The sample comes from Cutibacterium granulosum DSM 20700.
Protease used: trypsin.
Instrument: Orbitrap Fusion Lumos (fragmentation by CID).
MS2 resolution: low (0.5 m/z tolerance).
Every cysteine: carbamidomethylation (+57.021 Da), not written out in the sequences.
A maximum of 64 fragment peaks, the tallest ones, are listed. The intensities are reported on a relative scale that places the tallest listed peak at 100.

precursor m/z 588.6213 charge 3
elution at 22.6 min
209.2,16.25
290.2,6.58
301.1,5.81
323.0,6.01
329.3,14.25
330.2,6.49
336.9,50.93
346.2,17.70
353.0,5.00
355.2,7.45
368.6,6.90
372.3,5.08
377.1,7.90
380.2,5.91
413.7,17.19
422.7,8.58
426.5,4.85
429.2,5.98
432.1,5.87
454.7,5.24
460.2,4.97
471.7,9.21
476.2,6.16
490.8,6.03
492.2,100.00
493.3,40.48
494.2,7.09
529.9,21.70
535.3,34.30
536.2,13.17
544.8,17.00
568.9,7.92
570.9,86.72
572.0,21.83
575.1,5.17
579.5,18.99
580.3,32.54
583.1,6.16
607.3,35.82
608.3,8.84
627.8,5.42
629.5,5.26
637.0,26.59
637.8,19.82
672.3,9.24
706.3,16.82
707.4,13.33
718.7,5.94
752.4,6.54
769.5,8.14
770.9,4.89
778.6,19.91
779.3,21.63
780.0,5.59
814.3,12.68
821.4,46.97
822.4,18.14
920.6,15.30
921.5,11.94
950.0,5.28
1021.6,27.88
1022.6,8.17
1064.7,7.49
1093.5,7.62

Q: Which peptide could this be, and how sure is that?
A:
- HAGPTAHATVDVDYGPR: firm, 99%

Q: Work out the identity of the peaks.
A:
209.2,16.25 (b2)
290.2,6.58 (unknown)
301.1,5.81 (unknown)
323.0,6.01 (unknown)
329.3,14.25 (y3)
330.2,6.49 (unknown)
336.9,50.93 (b7++)
346.2,17.70 (unknown)
353.0,5.00 (unknown)
355.2,7.45 (unknown)
368.6,6.90 (unknown)
372.3,5.08 (b8++)
377.1,7.90 (unknown)
380.2,5.91 (unknown)
413.7,17.19 (b9-H2O++)
422.7,8.58 (b9++)
426.5,4.85 (unknown)
429.2,5.98 (unknown)
432.1,5.87 (unknown)
454.7,5.24 (unknown)
460.2,4.97 (unknown)
471.7,9.21 (unknown)
476.2,6.16 (unknown)
490.8,6.03 (unknown)
492.2,100.00 (y4)
493.3,40.48 (y4 isotope)
494.2,7.09 (unknown)
529.9,21.70 (b11++)
535.3,34.30 (b6)
536.2,13.17 (b6 isotope)
544.8,17.00 (unknown)
568.9,7.92 (unknown)
570.9,86.72 (unknown)
572.0,21.83 (unknown)
575.1,5.17 (unknown)
579.5,18.99 (b12++)
580.3,32.54 (unknown)
583.1,6.16 (unknown)
607.3,35.82 (y5)
608.3,8.84 (y5 isotope)
627.8,5.42 (unknown)
629.5,5.26 (unknown)
637.0,26.59 (b13++)
637.8,19.82 (unknown)
672.3,9.24 (b7)
706.3,16.82 (unknown)
707.4,13.33 (unknown)
718.7,5.94 (unknown)
752.4,6.54 (unknown)
769.5,8.14 (y15-H2O++)
770.9,4.89 (unknown)
778.6,19.91 (y15++)
779.3,21.63 (unknown)
780.0,5.59 (unknown)
814.3,12.68 (y16++)
821.4,46.97 (y7)
822.4,18.14 (y7 isotope)
920.6,15.30 (y8)
921.5,11.94 (unknown)
950.0,5.28 (unknown)
1021.6,27.88 (y9)
1022.6,8.17 (y9 isotope)
1064.7,7.49 (unknown)
1093.5,7.62 (unknown)

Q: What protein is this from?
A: histidine kinase (H641_03360, U1FDP2), residues 425 to 441.

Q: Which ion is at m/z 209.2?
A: For m/z 209.2, the assignment is b2: the first 2 residues (HA), charge 1+.